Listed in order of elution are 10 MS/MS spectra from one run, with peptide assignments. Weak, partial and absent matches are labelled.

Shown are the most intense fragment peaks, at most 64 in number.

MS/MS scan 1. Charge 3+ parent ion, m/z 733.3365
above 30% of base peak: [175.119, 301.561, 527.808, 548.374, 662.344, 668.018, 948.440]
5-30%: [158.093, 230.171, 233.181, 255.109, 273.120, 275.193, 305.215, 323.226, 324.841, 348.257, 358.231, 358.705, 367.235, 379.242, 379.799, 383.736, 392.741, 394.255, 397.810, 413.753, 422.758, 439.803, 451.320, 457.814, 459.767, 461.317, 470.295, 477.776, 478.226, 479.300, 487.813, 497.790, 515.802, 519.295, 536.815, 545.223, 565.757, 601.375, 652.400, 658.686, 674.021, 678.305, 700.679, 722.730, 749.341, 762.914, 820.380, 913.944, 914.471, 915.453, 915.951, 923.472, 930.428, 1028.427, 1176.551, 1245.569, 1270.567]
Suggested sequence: (tmtpro)-RAS(ph)RS(ph)LDGAAAAESTDR [near certain]
Error: +1.2 ppm
Backbone bonds with an ion: 8 of 16
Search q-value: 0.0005
Residues whose order the peaks leave open: A2-S5, L6-D7, G8-A9, A12-E13, S14-D16
Peak annotations:
ion	m/z
y1-NH3	158.09
y1	175.12
y2-NH3	273.12
whole tag	305.22
b4-H3PO4²⁺	379.24
b1	461.32
y4	478.23
b3-H3PO4	601.38
y6	678.31
precursor-H3PO4³⁺	700.68
y7	749.34
y8	820.38
y10-H2O	930.43
y10	948.44
y12	1176.55
y13-H3PO4	1245.57

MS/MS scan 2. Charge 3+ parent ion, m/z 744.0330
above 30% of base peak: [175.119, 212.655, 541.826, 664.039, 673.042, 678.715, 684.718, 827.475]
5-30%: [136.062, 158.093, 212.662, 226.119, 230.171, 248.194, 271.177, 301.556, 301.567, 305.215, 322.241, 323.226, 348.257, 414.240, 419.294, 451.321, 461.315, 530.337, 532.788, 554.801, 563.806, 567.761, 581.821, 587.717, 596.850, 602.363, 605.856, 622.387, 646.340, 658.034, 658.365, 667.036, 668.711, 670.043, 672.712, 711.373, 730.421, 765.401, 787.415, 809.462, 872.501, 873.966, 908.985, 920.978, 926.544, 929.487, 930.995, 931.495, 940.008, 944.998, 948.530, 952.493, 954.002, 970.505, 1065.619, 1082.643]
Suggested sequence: (tmtpro)-RS(ph)TS(ph)HDRVPQSVQIR [toss-up]; else (tmtpro)-RS(ph)T(ph)SHDRVPQSVQIR [toss-up]; else (tmtpro)-RST(ph)S(ph)HDRVPQSVQIR [long shot]
The fragments leave the site open.
Peak annotations (best match):
ion	m/z
y1-NH3	158.09
y1	175.12
y2-NH3	271.18
whole tag	305.22
y7²⁺	414.24
b1	461.32
b2-H3PO4	530.34
y9²⁺	541.83
y5	602.36
precursor-H3PO4³⁺	711.37
y6	730.42
y7-H2O	809.46
y7	827.48
y8	926.54
y9-NH3	1065.62
y9	1082.64

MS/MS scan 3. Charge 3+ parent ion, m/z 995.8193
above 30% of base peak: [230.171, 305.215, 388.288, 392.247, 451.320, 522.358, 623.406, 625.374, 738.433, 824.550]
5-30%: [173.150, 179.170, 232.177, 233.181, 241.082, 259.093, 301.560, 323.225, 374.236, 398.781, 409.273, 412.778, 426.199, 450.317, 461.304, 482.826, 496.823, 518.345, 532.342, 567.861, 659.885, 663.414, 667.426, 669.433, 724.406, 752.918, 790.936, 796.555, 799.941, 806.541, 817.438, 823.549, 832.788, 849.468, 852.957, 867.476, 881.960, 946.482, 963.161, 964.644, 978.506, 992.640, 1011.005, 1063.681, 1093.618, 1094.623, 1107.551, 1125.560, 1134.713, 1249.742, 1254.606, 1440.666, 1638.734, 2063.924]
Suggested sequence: (tmtpro)-SK(tmtpro)PAAADS(ph)EGEEEEEDTAK(tmtpro) [near certain]
Error: +1.3 ppm
Backbone bonds with an ion: 15 of 18
Residues whose order the peaks leave open: S8-E9, G10-E11
Peak annotations:
ion	m/z
internal EE-H2O	241.08
internal EE	259.09
whole tag	305.22
b1	392.25
b2²⁺	412.78
internal PAAAD	426.20
y1	451.32
b3²⁺	461.30
b4²⁺	496.82
y2	522.36
b5²⁺	532.34
b6²⁺	567.86
y3	623.41
b7²⁺	625.37
b8-H3PO4²⁺	659.89
b9-H3PO4²⁺	724.41
y4	738.43
b10-H3PO4²⁺	752.92
a2	796.56
b2-H2O	806.54
b11-H3PO4²⁺	817.44
b2	824.55
y5-H2O	849.47
y5	867.48
b12-H3PO4²⁺	881.96
b13-H3PO4²⁺	946.48
precursor-H3PO4³⁺	963.16
a4	964.64
y6-H2O	978.51
b4	992.64
b14-H3PO4²⁺	1011.01
b5	1063.68
y7-H2O	1107.55
y7	1125.56
b6	1134.71
b7	1249.74
y8	1254.61
y10	1440.67
y12-H3PO4	1638.73
y17-H3PO4	2063.92

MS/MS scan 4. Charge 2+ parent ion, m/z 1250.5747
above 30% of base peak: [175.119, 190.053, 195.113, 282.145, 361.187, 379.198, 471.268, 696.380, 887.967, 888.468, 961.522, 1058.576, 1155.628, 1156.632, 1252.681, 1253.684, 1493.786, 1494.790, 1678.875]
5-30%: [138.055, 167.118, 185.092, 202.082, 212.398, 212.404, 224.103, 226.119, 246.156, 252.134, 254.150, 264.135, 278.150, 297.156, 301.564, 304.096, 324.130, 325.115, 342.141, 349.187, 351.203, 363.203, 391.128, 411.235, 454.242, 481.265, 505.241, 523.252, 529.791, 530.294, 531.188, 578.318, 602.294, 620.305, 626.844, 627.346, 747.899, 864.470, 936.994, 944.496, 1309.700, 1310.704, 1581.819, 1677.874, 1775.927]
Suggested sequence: (ac)-M(ox)NSGT(ph)PPPSPSGPPPPPAPQPQAR [near certain]
Error: +3.8 ppm
Backbone bonds with an ion: 16 of 23
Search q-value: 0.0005
Residues whose order the peaks leave open: G4-P6, P8-S9, P10-S11, P17-A18, P19-Q20, P21-Q22
Peak annotations:
ion	m/z
internal PP-CO	167.12
y1	175.12
internal PS	185.09
b1	190.05
internal PP	195.11
internal NS	202.08
internal PQ	226.12
y2	246.16
internal GPP	252.13
internal PPS-H2O	264.14
internal PPS	282.15
internal APQ	297.16
b2	304.10
internal GPPP	349.19
internal PPPA	363.20
internal PPPS	379.20
b3	391.13
y4-NH3	454.24
y4	471.27
internal PPSPSG	523.25
b5-H3PO4	531.19
y12²⁺	626.84
y12²⁺+i	627.35
y6	696.38
y8	864.47
y18²⁺	887.97
y9-NH3	944.50
y9	961.52
y10	1058.58
y11	1155.63
y11+i	1156.63
y12	1252.68
y12+i	1253.68
y13	1309.70
y15	1493.79
y17	1677.87
y17+i	1678.88

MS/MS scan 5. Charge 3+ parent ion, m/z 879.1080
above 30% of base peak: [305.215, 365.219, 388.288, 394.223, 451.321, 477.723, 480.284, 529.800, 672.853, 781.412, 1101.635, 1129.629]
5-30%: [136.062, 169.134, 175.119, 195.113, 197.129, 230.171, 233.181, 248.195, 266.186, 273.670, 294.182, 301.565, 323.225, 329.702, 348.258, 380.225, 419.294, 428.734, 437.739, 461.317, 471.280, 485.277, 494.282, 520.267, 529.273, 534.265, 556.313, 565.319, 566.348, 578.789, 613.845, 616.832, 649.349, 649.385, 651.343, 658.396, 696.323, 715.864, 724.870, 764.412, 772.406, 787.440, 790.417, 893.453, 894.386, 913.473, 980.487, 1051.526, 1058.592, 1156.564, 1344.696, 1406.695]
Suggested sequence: (tmtpro)-RQS(ph)ESIAAPPVASEDM(ox)DK(tmtpro) [near certain]
Error: +6.2 ppm
Backbone bonds with an ion: 4 of 17
Residues whose order the peaks leave open: Q2-A7, A8-M16
Peak annotations:
ion	m/z
internal PPV	294.18
whole tag	305.22
b3-H3PO4²⁺	329.70
internal APPV	365.22
b4-H3PO4²⁺	394.22
b5-H3PO4²⁺	437.74
y1	451.32
b1	461.32
b5-H2O²⁺	477.72
b6-H3PO4²⁺	494.28
b7-H3PO4²⁺	529.80
b6-H2O²⁺	534.27
b8-H3PO4²⁺	565.32
y2	566.35
b7²⁺	578.79
b9-H3PO4²⁺	613.85
y3-CH4SO	649.39
b3-H3PO4	658.40
y4-CH4SO	764.41
b4-H3PO4	787.44
y5-CH4SO	893.45
y6-CH4SO	980.49
y7-CH4SO	1051.53
b7-H3PO4	1058.59
b8-H3PO4	1129.63
b7	1156.56
y10-CH4SO	1344.70

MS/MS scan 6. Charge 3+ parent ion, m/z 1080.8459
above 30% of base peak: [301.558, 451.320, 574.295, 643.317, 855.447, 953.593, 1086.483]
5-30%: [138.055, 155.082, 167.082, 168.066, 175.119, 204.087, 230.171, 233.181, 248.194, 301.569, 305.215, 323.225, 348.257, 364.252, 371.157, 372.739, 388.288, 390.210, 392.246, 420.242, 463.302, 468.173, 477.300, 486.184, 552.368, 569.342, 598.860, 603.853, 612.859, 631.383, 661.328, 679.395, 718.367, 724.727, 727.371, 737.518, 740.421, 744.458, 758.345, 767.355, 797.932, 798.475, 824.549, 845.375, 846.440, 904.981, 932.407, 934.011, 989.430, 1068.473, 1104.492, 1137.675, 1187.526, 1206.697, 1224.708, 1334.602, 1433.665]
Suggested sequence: (tmtpro)-SK(tmtpro)EPSSPGTDDVFTPGSSDS(ph)PSSQR [very likely]; else (tmtpro)-SK(tmtpro)EPSSPGTDDVFTPGSS(ph)DSPSSQR [long shot]
The fragments leave the site open.
Error: +1.3 ppm
Backbone bonds with an ion: 12 of 24
Residues whose order the peaks leave open: P4-S5, P7-T9, F13-S20, P21-S22, S23-Q24
Peak annotations (best match):
ion	m/z
internal PG	155.08
y1	175.12
whole tag	305.22
a1	364.25
internal PGTD	371.16
y3	390.21
b1	392.25
b3²⁺	477.30
internal PGTDD	486.18
b5²⁺	569.34
y5	574.30
b6-H2O²⁺	603.85
b6²⁺	612.86
y6-H3PO4	643.32
b9²⁺	740.42
y7-H3PO4	758.35
b10²⁺	797.93
b2	824.55
y8-H3PO4	845.38
b11-H2O²⁺	846.44
b11²⁺	855.45
b12²⁺	904.98
y9-H3PO4	932.41
b3	953.59
y10-H3PO4	989.43
y11-H3PO4	1086.48
b5	1137.68
y12-H3PO4	1187.53
b6-H2O	1206.70
b6	1224.71
y13-H3PO4	1334.60
y14-H3PO4	1433.67

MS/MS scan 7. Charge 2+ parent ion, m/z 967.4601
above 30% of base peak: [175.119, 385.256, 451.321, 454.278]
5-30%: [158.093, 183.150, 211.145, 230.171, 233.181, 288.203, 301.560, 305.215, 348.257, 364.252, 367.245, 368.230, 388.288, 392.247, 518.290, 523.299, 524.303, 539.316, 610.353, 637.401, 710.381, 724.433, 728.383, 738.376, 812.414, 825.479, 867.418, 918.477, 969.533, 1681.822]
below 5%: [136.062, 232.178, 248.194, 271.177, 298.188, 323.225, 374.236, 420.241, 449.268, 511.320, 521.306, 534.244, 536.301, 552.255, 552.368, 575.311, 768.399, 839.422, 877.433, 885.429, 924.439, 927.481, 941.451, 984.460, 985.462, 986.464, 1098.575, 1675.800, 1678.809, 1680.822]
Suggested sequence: (tmtpro)-SGS(ph)GYEGSTSWK(tmtpro) [near certain]
Error: -3.1 ppm
Backbone bonds with an ion: 8 of 11
Residues whose order the peaks leave open: S3-Y5, G7-S8
Peak annotations:
ion	m/z
whole tag	305.22
a1	364.25
b1	392.25
b2	449.27
y1	451.32
b3-H3PO4	518.29
b4-H3PO4	575.31
y2	637.40
y3	724.43
b5-H3PO4	738.38
y4	825.48
b6-H3PO4	867.42
precursor-H3PO4²⁺	918.48
b7-H3PO4	924.44
y6	969.53
y7	1098.58

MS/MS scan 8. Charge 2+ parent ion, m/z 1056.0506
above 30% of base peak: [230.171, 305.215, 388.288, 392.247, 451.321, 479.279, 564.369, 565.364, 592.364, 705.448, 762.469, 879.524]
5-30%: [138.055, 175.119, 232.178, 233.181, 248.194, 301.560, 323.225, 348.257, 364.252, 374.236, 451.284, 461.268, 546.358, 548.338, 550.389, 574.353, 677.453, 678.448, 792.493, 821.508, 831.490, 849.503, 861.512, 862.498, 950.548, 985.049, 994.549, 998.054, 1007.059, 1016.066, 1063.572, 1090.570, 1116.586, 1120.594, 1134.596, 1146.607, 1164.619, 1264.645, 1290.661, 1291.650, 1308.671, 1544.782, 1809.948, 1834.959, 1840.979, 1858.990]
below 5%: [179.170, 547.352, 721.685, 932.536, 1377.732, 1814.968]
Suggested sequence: (tmtpro)-SSLLGSTS(ph)DSNLNK(tmtpro) [very likely]
Error: +2.9 ppm
Backbone bonds with an ion: 13 of 13
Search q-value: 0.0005
Residues whose order the peaks leave open: none
Peak annotations:
ion	m/z
whole tag	305.22
a1	364.25
b1	392.25
a2	451.28
y1	451.32
b2-H2O	461.27
b2	479.28
y2-H2O	547.35
y2-NH3	548.34
a3	564.37
y2	565.36
b3-H2O	574.35
b3	592.36
a4	677.45
y3	678.45
b4	705.45
b5	762.47
y4	792.49
a6	821.51
b6-H2O	831.49
b6	849.50
y5-H2O	861.51
y5-NH3	862.50
y5	879.52
b7-H2O	932.54
b7	950.55
y6	994.55
precursor-H3PO4²⁺	1007.06
y7-H3PO4	1063.57
b9-H3PO4	1134.60
y8-H3PO4	1164.62
y10-H3PO4	1308.67

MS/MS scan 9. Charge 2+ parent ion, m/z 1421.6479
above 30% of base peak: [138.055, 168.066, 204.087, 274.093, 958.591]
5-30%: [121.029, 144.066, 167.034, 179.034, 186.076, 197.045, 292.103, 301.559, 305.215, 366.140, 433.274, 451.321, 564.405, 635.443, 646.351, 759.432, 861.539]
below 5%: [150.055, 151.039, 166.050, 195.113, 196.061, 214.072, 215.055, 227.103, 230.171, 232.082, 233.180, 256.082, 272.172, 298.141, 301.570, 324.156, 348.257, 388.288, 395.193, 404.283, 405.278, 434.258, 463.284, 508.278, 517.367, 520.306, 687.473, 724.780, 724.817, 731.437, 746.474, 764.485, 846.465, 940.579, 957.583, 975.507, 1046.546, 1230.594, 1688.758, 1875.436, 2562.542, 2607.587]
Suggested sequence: (tmtpro)-QSGS(ph)LSEAS(ph)DVDEDPPEALK(tmtpro) [very likely]; else (tmtpro)-QSGSLS(ph)EAS(ph)DVDEDPPEALK(tmtpro) [long shot]
The fragments leave the site open.
Error: -1.5 ppm
Backbone bonds with an ion: 8 of 19
Residues whose order the peaks leave open: G3-D14
Peak annotations (best match):
ion	m/z
internal PEA	298.14
whole tag	305.22
internal PPE	324.16
internal PPEA	395.19
a1	405.28
b1	433.27
y1	451.32
internal PPEAL	508.28
b2	520.31
y2	564.41
y3	635.44
b4-H3PO4	646.35
y4-H2O	746.47
b5-H3PO4	759.43
y4	764.49
b6-H3PO4	846.47
y5	861.54
y6-H2O	940.58
y6	958.59
b7-H3PO4	975.51
b8-H3PO4	1046.55

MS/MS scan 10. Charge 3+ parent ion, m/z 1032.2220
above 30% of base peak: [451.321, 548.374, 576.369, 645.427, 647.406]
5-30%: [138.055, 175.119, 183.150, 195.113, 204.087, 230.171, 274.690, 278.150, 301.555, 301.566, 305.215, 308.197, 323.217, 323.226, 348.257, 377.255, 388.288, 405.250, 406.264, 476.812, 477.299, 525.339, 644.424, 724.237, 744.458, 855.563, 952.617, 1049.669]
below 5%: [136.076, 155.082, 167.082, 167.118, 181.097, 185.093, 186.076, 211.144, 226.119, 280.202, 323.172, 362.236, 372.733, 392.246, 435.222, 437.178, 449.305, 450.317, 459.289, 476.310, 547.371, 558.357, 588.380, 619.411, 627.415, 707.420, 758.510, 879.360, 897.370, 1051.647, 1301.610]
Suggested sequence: (tmtpro)-TAVAPPPLPGANNSGSET(ph)PPPLPPK(tmtpro) [toss-up]; else (tmtpro)-TAVAPPPLPGANNSGS(ph)ETPPPLPPK(tmtpro) [long shot]; else (tmtpro)-TAVAPPPLPGANNS(ph)GSETPPPLPPK(tmtpro) [long shot]
The fragments leave the site open.
Peak annotations (best match):
ion	m/z
internal PG	155.08
internal PP-CO	167.12
internal PL-CO	183.15
internal PP	195.11
internal PL	211.14
internal PGA	226.12
y2²⁺	274.69
whole tag	305.22
internal PPL	308.20
y3²⁺	323.22
internal PPPL	405.25
b1	406.26
a2	449.31
y1	451.32
b2-H2O	459.29
y6²⁺	476.81
b2	477.30
y7²⁺	525.34
y2	548.37
b3-H2O	558.36
b3	576.37
a4	619.41
y3-H2O	627.42
y3	645.43
b4	647.41
b5	744.46
y4	758.51
y5	855.56
y6	952.62
y7	1049.67
b8	1051.65

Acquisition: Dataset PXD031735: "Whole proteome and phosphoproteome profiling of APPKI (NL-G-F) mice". Material from Mus musculus was analysed. Sample conditions: material: brain. Proteolysis was carried out with trypsin. The spectra come from Q Exactive HF, and fragmentation was by HCD.